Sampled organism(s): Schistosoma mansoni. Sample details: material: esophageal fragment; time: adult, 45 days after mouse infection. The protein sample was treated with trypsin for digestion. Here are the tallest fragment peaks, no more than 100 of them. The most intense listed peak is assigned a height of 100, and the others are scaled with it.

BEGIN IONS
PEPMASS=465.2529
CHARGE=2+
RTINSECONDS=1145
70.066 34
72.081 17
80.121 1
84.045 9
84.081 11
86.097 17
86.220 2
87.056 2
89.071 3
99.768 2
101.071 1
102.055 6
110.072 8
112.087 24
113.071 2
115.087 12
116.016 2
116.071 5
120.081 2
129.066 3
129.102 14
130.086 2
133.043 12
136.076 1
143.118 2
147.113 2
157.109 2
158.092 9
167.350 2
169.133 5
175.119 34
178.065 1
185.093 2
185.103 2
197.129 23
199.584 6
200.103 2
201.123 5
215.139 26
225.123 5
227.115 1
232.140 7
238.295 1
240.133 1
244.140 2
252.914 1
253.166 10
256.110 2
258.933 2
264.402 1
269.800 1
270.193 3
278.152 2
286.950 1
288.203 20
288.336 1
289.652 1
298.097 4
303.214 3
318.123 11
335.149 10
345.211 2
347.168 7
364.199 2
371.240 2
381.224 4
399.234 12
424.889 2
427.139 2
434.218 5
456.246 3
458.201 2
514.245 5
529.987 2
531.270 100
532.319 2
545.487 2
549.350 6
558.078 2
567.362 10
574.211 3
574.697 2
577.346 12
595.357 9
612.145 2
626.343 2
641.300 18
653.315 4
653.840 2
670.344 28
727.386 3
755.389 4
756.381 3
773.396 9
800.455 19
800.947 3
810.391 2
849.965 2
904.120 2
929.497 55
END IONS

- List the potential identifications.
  {"EIRPVC[Carbamidomethyl]R": "99%"}

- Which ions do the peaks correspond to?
  531.27 [y(4)+] | 929.50 [p+] | 70.07 [immonium P] | 175.12 [y(1)+] | 670.34 [y(5)-NH3+] | 215.14 [a(2)+] | 112.09 [immonium R-NH3] | 197.13 [int. PV] | 800.46 [y(6)+] | 72.08 [immonium V] | 86.10 [immonium L/I] | 577.35 [b(5)-H2O+] | 399.23 [b(3)+] | 133.04 [immonium C(cam)] | 318.12 [y(2)-NH3+] | 567.36 [a(5)+] | 335.15 [y(2)+] | 595.36 [b(5)+] | 84.05 [immonium E-H2O] | 158.09 [y(1)-NH3+] | 102.06 [a(1)+] | 169.13 [int. PV-CO] | 434.22 [y(3)+] | 514.25 [y(4)-NH3+] | 225.12 [b(2)-H2O+] | 755.39 [b(6)+] | 381.22 [b(3)-H2O+] | 456.25 [p-H2O++] | 270.19 [int. IR] | 157.11 [y(1)-H2O+] | 371.24 [a(3)+] | 240.13 [b(4)-NH3++]

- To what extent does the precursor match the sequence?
  Taking 465.2529 as the calculated m/z, the error equals 0.0 ppm.

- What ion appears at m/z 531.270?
  m/z 531.270 is labelled y(4)+, which refers to the last 4 residues (PVCR), charge 1+.

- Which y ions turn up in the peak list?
  y1, y2, y3, y4 and y6.